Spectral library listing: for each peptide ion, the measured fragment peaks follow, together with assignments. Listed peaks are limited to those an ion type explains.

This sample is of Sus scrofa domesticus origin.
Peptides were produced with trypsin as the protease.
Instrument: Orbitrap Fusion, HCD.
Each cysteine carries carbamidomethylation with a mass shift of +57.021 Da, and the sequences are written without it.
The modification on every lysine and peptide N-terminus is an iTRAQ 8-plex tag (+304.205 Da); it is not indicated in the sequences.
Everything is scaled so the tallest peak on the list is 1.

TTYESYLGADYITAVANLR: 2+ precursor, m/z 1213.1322
136.076: 0.26 "imm. Y"
158.093: 0.05 "y1-NH3"
175.119: 0.41 "y1"
186.088: 0.04 "internal-AN"
237.123: 0.04 "internal-TY-CO"
251.102: 0.05 "internal-SY"
265.119: 0.04 "internal-TY"
271.176: 0.08 "y2-NH3"
288.204: 0.10 "y2"
357.178: 0.07 "internal-LGAD"
378.262: 0.06 "a1"
385.218: 0.14 "y3-NH3"
402.248: 0.10 "y3"
406.256: 0.54 "b1"
407.158: 0.05 "internal-GADY"
456.255: 0.06 "y4-NH3"
473.284: 0.28 "y4"
479.311: 0.09 "a2"
489.293: 0.32 "b2-H2O"
507.305: 0.37 "b2"
572.350: 0.16 "y5"
642.373: 0.26 "a3"
643.387: 0.25 "y6"
652.358: 0.19 "b3-H2O"
670.368: 0.30 "b3"
744.437: 0.26 "y7"
771.416: 0.18 "a4"
781.402: 0.08 "b4-H2O"
799.411: 0.58 "b4"
857.523: 0.15 "y8"
868.430: 0.21 "b5-H2O"
886.443: 0.40 "b5"
1020.584: 1.00 "y9"
1031.494: 0.20 "b6-H2O"
1049.505: 0.32 "b6"
1118.579: 0.06 "y10-NH3"
1134.600: 0.04 "a7"
1135.613: 0.21 "y10"
1144.584: 0.04 "b7-H2O"
1162.590: 0.19 "b7"
1204.132: 0.14 "parent-H2O++"
1206.645: 0.14 "y11"
1219.623: 0.11 "b8"
1263.670: 0.68 "y12"
1290.654: 0.06 "b9"
1376.751: 0.33 "y13"
1405.675: 0.18 "b10"
1539.822: 0.15 "y14"
1568.743: 0.04 "b11"
1626.851: 0.25 "y15"
1755.885: 0.14 "y16"
1918.966: 0.08 "y17"
P(correct): 99%

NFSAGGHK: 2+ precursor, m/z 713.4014
110.071: 0.44 "imm. H"
391.259: 0.10 "a1"
419.250: 1.00 "b1"
451.313: 0.79 "y1"
488.255: 0.13 "b7++"
538.325: 0.40 "a2"
566.326: 0.32 "b2"
588.379: 0.14 "y2"
635.341: 0.11 "b3-H2O"
645.401: 0.11 "y3"
653.354: 0.23 "b3"
702.422: 0.24 "y4"
704.901: 0.19 "parent-NH3++"
724.393: 0.20 "b4"
773.457: 0.20 "y5"
781.421: 0.19 "b5"
838.428: 0.38 "b6"
860.488: 0.31 "y6"
947.504: 0.26 "a7"
957.487: 0.10 "b7-H2O"
975.490: 0.38 "b7"
1007.562: 0.26 "y7"
P(correct): 99%

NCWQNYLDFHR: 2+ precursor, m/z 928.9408
110.071: 0.21 "imm. H"
133.043: 0.03 "imm. C(cam)"
136.076: 0.05 "imm. Y"
158.093: 0.08 "y1-NH3"
159.091: 0.06 "imm. W"
175.119: 0.70 "y1"
257.140: 0.04 "internal-FH-CO"
285.135: 0.14 "internal-FH"
295.151: 0.13 "y2-NH3"
312.179: 0.15 "y2"
400.161: 0.03 "internal-DFH"
419.250: 0.51 "b1"
442.220: 0.11 "y3-NH3"
459.247: 1.00 "y3"
551.288: 0.16 "a2"
557.246: 0.08 "y4-NH3"
574.274: 0.14 "y4"
579.281: 0.20 "b2"
589.218: 0.03 "internal-CWQN"
670.330: 0.03 "y5-NH3"
687.357: 0.12 "y5"
737.367: 0.11 "a3"
765.359: 0.09 "b3"
833.394: 0.04 "y6-NH3"
850.422: 0.11 "y6"
893.417: 0.10 "b4"
920.435: 0.13 "parent-NH3++"
947.437: 0.08 "y7-NH3"
964.465: 0.17 "y7"
1007.464: 0.12 "b5"
1074.520: 0.03 "y8-H2O"
1075.495: 0.08 "y8-NH3"
1092.524: 0.12 "y8"
1170.526: 0.06 "b6"
1278.602: 0.11 "y9"
1283.614: 0.03 "b7"
1381.598: 0.04 "b8-NH3"
1398.633: 0.10 "b8"
1438.632: 0.11 "y10"
P(correct): 99%

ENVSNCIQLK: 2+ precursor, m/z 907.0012
402.180: 0.06 "internal-CIQ"
406.257: 0.10 "a1"
434.251: 0.45 "b1"
451.314: 1.00 "y1"
520.310: 0.06 "a2"
564.398: 0.40 "y2"
619.370: 0.19 "a3"
647.362: 0.34 "b3"
675.429: 0.08 "y3-NH3"
692.457: 0.13 "y3"
716.377: 0.07 "b4-H2O"
734.397: 0.13 "b4"
848.441: 0.18 "b5"
898.498: 0.11 "parent-NH3++"
965.567: 0.07 "y5"
980.472: 0.08 "a6"
1008.470: 0.25 "b6"
1121.557: 0.19 "b7"
1166.637: 0.11 "y7"
1232.610: 0.07 "b8-NH3"
1249.593: 0.23 "b8"
1362.700: 0.14 "b9"
P(correct): 99%